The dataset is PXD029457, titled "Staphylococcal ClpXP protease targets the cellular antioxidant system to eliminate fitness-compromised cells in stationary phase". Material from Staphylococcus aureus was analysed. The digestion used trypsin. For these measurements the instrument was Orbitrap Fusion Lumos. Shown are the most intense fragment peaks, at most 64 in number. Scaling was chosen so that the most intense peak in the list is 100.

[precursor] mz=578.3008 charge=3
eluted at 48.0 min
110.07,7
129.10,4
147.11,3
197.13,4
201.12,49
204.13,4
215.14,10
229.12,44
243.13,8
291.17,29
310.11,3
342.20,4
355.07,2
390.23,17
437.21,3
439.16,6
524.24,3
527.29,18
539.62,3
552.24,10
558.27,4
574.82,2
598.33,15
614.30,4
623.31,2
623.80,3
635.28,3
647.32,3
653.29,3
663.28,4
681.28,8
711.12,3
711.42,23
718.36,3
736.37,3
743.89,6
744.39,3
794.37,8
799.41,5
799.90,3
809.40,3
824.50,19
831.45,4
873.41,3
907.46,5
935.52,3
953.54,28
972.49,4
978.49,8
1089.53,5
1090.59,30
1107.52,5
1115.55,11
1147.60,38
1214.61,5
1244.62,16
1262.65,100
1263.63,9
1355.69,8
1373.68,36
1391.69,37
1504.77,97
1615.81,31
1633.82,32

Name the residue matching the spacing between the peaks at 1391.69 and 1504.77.
That is a gap of 113.08, so it matches leucine or isoleucine (L/I) (residue mass 113.08).

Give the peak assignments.
y1 147.11
y2 204.13
y3 291.17
y4 390.23
y5 527.29
y6 598.33
y7 711.42
y8 824.50
y9 953.54
y10 1090.59
y12 1262.65
y13 1391.69
y14 1504.77
y15 1633.82
b2 229.12
b3 342.20
y1-H2O 129.10
y9-H2O 935.52
y12-H2O 1244.62
y12-NH3^2 623.31
y13-H2O 1373.68
y15-H2O 1615.81
a2 201.12
internal-EL-CO 215.14
internal-EL 243.13
internal-N(+0.98)GH 310.11
internal-GHEI 437.21
internal-EN(+0.98)GH 439.16
H immonium 110.07

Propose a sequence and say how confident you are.
VELEN(+0.98)GHEILAHVSGK, 0.90

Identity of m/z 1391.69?
The peak at m/z 1391.69 belongs to y13, i.e. the last 13 residues (ENGHEILAHVSGK), charge 1+.